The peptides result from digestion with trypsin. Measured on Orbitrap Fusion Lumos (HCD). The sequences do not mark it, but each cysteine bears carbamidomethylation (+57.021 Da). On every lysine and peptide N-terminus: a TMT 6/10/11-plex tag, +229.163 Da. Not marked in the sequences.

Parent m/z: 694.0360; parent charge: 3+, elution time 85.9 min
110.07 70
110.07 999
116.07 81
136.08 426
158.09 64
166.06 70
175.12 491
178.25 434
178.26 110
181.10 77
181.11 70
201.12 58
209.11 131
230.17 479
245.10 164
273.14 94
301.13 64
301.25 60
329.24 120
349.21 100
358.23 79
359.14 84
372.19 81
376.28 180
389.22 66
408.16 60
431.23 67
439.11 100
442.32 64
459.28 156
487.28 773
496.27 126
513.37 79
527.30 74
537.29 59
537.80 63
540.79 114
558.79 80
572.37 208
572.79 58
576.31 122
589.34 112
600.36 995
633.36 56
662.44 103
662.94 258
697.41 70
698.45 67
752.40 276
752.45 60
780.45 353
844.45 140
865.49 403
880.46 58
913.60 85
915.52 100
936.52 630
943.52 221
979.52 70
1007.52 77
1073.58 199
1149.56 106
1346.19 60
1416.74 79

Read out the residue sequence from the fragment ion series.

With a charge of 3+, the precursor at m/z 694.0360 amounts to 2079.086 Da as a neutral molecule.

y series, read from the C-terminus, starting from water plus a proton (19.018):
y1 175.12: +156.10 = R
y3 389.22: +214.10 = possibly D + V (order not shown)
y5 589.34: +200.12 = possibly L/I + S, or T + V (order not shown)
y6 752.40: +163.06 = Y
y7 865.49: +113.09 = L/I
y8 936.52: +71.03 = A
y9 1073.58: +137.06 = H
Gap between the last y ion and the whole peptide (MH+): 1006.51 = an unresolved gap

Here is the b series, read from the N-terminus and starting from a proton (1.007):
b? 358.23: +357.22 = possibly Q, or A + G, after taking off the terminal +229.16 (order not shown)
b? 487.28: +129.05 = E
b? 600.36: +113.08 = L/I
b? 697.41: +97.05 = P
b? 844.45: +147.04 = M(+15.99)
b? 1007.52: +163.07 = Y

These steps get as far as [gap 357.22]ELPM[Oxidation]YHALY[gap 200.12][gap 214.10]R, leaving the gaps open. Mass does not tell L from I, so L stands for either.

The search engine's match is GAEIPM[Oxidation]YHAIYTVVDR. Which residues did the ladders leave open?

- [TMT6plex]-GA: calculated 357.222, observed 357.22
- TV: calculated 200.116, observed 200.12
- VD: calculated 214.095, observed 214.10
The peptide's calculated mass is 2079.066 Da.

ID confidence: almost certain
Matched peaks: 110.07 -> imm. H, 136.08 -> imm. Y, 158.09 -> y1-NH3, 175.12 -> y1, 181.11 -> int. HA-CO, 201.12 -> int. TV, 209.11 -> int. HA, 230.17 -> cleaved tag, 245.10 -> int. PM[Oxidation], 273.14 -> int. YH-CO, 301.13 -> int. YH, 358.23 -> b2, 372.19 -> y3-NH3, 389.22 -> y3, 408.16 -> int. PM[Oxidation]Y, 459.28 -> a3, 487.28 -> b3, 537.29 -> y9^2+, 537.80 -> y9^2+ M+1, 572.37 -> a4, 572.79 -> b8^2+, 589.34 -> y5, 600.36 -> b4, 697.41 -> b5, 752.40 -> y6, 780.45 -> b6-CH4SO, 844.45 -> b6, 865.49 -> y7, 936.52 -> y8, 943.52 -> b7-CH4SO, 979.52 -> a7, 1007.52 -> b7, 1073.58 -> y9, 1416.74 -> y12-CH4SO